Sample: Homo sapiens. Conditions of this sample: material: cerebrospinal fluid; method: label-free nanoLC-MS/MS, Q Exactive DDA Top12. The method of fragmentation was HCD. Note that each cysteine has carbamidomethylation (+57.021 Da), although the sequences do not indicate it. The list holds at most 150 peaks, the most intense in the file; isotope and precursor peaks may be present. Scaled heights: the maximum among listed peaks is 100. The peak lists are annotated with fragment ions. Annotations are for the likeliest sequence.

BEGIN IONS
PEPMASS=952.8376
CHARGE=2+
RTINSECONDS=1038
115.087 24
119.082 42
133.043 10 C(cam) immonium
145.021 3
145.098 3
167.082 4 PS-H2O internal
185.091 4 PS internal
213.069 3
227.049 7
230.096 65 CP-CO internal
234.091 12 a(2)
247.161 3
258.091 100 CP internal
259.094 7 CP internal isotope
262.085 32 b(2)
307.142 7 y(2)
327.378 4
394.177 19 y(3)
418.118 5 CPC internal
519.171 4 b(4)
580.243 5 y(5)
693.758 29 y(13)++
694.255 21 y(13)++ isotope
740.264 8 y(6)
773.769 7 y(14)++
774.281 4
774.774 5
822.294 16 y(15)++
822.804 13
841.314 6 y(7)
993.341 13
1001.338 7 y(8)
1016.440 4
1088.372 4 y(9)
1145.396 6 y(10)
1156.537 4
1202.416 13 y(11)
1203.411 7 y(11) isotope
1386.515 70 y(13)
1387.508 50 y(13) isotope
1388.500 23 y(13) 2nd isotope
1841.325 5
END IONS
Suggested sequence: TCPCPSGGSCTCADSCK (firm, 99%)
Modified residues: only the fixed ones | Chemical formula: C69H113N23O30S5 | Theoretical neutral mass: 1903.6627 Da | Precursor error: -1.1 ppm | Explained intensity: 80% | Bond coverage: 12 of 16 | Measured neutral mass: 1903.661 Da | Order taken from the database: T1-C2, P5-S6, A13-D14, C16-K17